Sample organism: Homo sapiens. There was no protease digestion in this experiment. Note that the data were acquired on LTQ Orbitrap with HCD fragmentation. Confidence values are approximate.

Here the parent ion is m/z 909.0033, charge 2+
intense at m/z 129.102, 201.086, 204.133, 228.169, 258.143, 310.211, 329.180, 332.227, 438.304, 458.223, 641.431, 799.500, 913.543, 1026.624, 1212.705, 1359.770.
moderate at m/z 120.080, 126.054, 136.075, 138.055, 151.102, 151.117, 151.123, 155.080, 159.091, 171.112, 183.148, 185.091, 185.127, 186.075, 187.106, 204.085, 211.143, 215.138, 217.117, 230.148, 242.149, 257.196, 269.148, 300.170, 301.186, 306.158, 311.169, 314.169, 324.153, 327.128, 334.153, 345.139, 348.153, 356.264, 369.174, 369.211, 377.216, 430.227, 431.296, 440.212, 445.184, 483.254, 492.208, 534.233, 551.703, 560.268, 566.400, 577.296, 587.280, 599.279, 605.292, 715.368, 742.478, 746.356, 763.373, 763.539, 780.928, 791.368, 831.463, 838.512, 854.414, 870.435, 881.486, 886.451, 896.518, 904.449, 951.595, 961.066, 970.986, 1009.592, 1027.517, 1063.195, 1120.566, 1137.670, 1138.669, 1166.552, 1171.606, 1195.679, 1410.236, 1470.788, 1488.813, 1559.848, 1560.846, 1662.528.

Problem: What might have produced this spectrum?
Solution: SGIAEFWINGTPLVKKG
Match probability: 99%

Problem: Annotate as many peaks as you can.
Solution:
* 204.13 = y2+
* 332.23 = y3+
* 431.30 = y4+
* 641.43 = y6+
* 742.48 = y7+
* 799.50 = y8+
* 913.54 = y9+
* 1026.62 = y10+
* 1212.71 = y11+
* 1359.77 = y12+
* 1488.81 = y13+
* 1559.85 = y14+
* 258.14 = b3+
* 329.18 = b4+
* 458.22 = b5+
* 605.29 = b6+
* 791.37 = b7+
* 904.45 = b8+
* 187.11 = y2-NH3+
* 896.52 = y9-NH3+
* 1009.59 = y10-NH3+
* 1195.68 = y11-NH3+
* 311.17 = b4-H2O+
* 440.21 = b5-H2O+
* 587.28 = b6-H2O+
* 230.15 = a3+
* 301.19 = a4+
* 430.23 = a5+
* 577.30 = a6+
* 763.37 = a7+
* 171.11 = int(GI)
* 183.15 = int(PL-CO)
* 185.13 = int(IA)
* 201.09 = int(AE)
* 211.14 = int(PL)
* 228.17 = int(VK)
* 242.15 = int(GIA)
* 257.20 = int(KK)
* 300.17 = int(WI)
* 306.16 = int(FW-CO)
* 310.21 = int(PLV)
* 314.17 = int(IAE)
* 334.15 = int(FW)
* 348.15 = int(AEF)
* 356.26 = int(VKK)
* 369.21 = int(GTPL)
* 438.30 = int(PLVK)
* 534.23 = int(AEFW)
* 566.40 = int(PLVKK)
* 120.08 = Imm-F
* 159.09 = Imm-W
* 1560.85 = y14+ isotope